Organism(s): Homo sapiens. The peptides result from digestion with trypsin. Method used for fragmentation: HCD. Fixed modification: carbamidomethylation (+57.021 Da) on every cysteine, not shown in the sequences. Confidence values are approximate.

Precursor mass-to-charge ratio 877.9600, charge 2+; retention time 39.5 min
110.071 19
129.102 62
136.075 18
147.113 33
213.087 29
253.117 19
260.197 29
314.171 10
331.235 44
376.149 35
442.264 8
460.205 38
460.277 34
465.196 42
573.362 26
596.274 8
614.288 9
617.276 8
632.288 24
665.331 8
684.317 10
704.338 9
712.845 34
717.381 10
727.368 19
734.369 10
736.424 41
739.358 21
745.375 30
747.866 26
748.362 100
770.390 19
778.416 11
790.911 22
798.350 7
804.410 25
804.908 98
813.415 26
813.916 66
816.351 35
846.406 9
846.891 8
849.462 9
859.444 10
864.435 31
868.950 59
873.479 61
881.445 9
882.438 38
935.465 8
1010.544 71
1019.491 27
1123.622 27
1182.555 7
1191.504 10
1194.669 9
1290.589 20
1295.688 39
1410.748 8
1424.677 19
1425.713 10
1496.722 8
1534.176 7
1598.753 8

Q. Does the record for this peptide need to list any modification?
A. Yes, the peptide carries deamidation on N4.

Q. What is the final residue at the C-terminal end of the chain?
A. K, that is, lysine.

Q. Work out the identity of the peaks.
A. 147.113 -> y1, 260.197 -> y2, 331.235 -> y3, 460.277 -> y4, 573.362 -> y5, 736.424 -> y6, 873.479 -> y7, 1010.544 -> y8, 1123.622 -> y9, 1194.669 -> y10, 1410.748 -> y12, 770.390 -> y13^2+, 813.916 -> y14^2+, 460.205 -> b4, 632.288 -> b6, 745.375 -> b7, 882.438 -> b8, 1019.491 -> b9, 1182.555 -> b10, 1424.677 -> b12, 712.845 -> b12^2+, 748.362 -> b13^2+, 804.908 -> b14^2+, 129.102 -> y1-H2O, 442.264 -> y4-H2O, 614.288 -> b6-H2O, 727.368 -> b7-H2O, 864.435 -> b8-H2O, 704.338 -> b12-NH3^2+, 739.358 -> b13-H2O^2+, 717.381 -> a7, 868.950 -> p-H2O^2+, 314.171 -> int. LEA, 110.071 -> H immonium, 136.075 -> Y immonium

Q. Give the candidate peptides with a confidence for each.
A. KSEN(+0.98)TAIHHYLEALK [confident]

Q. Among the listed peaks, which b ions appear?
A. b4, b6, b7, b8, b9, b10, b12, b13 and b14.